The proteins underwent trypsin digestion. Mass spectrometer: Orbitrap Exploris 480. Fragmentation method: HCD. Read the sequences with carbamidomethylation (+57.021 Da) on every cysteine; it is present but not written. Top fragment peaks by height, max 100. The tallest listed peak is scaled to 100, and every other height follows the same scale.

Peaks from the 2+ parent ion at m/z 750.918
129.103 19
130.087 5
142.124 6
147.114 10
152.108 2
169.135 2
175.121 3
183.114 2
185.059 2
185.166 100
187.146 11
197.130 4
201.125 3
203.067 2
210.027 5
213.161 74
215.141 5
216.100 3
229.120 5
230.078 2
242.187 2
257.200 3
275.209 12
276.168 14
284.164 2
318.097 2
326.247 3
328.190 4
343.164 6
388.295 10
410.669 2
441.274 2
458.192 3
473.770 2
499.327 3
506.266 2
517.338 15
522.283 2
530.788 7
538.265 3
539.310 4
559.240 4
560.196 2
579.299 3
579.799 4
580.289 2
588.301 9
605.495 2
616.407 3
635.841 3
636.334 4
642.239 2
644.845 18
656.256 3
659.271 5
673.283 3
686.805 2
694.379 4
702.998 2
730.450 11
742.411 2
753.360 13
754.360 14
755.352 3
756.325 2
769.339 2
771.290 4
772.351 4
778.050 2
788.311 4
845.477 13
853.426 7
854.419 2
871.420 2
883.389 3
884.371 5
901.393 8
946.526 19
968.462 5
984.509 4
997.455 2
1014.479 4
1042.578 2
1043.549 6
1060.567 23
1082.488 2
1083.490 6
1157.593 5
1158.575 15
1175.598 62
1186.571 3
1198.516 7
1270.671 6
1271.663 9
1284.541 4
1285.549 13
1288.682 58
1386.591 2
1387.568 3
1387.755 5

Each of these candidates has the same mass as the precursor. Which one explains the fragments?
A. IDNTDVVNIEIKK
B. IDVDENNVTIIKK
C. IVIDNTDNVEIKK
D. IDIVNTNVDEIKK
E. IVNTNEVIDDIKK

Option C, IVIDNTDNVEIKK. b and y ions matched to peaks: 11 for A, 7 for B, 21 for C, 14 for D and 8 for E.

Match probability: 99%
Fragment annotation: 147.114 -> y1; 275.209 -> y2; 388.295 -> y3; 517.338 -> y4; 616.407 -> y5; 730.450 -> y6; 845.477 -> y7; 946.526 -> y8; 473.770 -> y8^2+; 1060.567 -> y9; 530.788 -> y9^2+; 1175.598 -> y10; 588.301 -> y10^2+; 1288.682 -> y11; 644.845 -> y11^2+; 1387.755 -> y12; 694.379 -> y12^2+; 213.161 -> b2; 326.247 -> b3; 441.274 -> b4; 984.509 -> b9; 129.103 -> y1-18; 130.087 -> y1-17; 257.200 -> y2-18; 499.327 -> y4-18; 1043.549 -> y9-17; 1157.593 -> y10-18; 1158.575 -> y10-17; 579.299 -> y10-18^2+; 1270.671 -> y11-18; 1271.663 -> y11-17; 635.841 -> y11-18^2+; 636.334 -> y11-17^2+; 754.360 -> b7-17; 185.166 -> a2; 742.411 -> precursor-17^2+; 201.125 -> int. ID-28; 216.100 -> int. NT; 229.120 -> int. ID; 230.078 -> int. DN; 242.187 -> int. IK; 328.190 -> int. VID; 343.164 -> int. IDN; 458.192 -> int. DNVE; 579.799 -> y10-18^2+ M+1